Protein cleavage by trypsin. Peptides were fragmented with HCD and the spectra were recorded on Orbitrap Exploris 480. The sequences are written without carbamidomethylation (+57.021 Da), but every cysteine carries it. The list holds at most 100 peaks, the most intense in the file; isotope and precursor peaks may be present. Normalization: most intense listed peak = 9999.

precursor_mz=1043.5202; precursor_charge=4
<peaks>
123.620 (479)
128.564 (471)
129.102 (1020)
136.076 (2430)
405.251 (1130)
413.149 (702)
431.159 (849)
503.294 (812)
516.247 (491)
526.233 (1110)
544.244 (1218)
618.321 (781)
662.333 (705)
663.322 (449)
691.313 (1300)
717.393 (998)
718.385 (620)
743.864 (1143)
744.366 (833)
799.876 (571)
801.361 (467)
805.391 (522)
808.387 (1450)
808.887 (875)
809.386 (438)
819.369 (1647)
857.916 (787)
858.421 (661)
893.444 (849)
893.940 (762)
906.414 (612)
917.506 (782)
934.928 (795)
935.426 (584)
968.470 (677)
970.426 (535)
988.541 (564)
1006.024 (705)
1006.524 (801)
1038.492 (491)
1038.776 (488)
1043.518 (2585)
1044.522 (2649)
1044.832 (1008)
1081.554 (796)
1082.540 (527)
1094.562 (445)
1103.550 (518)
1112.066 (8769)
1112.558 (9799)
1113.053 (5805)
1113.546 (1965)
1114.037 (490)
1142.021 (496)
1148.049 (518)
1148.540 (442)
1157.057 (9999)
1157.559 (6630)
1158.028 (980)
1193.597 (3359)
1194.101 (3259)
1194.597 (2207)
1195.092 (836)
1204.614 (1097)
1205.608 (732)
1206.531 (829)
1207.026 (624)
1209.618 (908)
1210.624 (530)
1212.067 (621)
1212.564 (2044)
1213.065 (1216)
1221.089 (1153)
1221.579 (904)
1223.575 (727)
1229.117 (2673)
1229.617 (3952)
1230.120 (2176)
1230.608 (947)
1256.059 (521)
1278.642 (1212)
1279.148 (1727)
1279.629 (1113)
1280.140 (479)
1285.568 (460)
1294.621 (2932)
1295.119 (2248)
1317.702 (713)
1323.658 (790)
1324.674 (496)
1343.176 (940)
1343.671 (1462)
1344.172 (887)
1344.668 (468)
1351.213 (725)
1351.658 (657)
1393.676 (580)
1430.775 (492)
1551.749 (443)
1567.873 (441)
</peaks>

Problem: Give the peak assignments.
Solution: y4 at 503.294; y5 +D at 618.321; y6 +V at 717.393; y8 +SL at 917.506; y9 +A at 988.541; y11 +SE at 1204.614; y12 +I at 1317.702; y13 +L at 1430.775; y14 +H at 1567.873; y18++ at 1006.024; y20++ +PD at 1112.066; y21++ +Y at 1193.597; y22++ +A at 1229.117; y23++ +V at 1278.642; y24++ +E at 1343.176; b3 +KLY at 405.251; b6 +PSE at 718.385; b8 +SY at 968.470; b9 +L at 1081.554; b10 +Q at 1209.618; b11 +N at 1323.658; b11++ at 662.333; b12++ +Y at 743.864; b13++ +E at 808.387; b14++ +V at 857.916; b15++ +A at 893.444; b32+++ at 1223.575; y20-NH3++ at 1103.550; b13-NH3++ at 799.876; prec++++ at 1043.518; Y immonium at 136.076; b12++ iso1 at 744.366; b13++ iso1 at 808.887; b13++ iso2 at 809.386; b14++ iso1 at 858.421; b15++ iso1 at 893.940; y18++ iso1 at 1006.524; y20++ iso1 at 1112.558; y20++ iso2 at 1113.053; y20++ iso3 at 1113.546; y21++ iso1 at 1194.101; y21++ iso2 at 1194.597; y21++ iso3 at 1195.092; y11 iso1 at 1205.608; b10 iso1 at 1210.624; y22++ iso1 at 1229.617; y22++ iso2 at 1230.120; y23++ iso1 at 1279.148; y24++ iso1 at 1343.671; y24++ iso2 at 1344.172; y24++ iso3 at 1344.668

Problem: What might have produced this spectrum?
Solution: KLYPSESYLQNYEVAYPDCSPVHLISEASLVDLNTR [confident]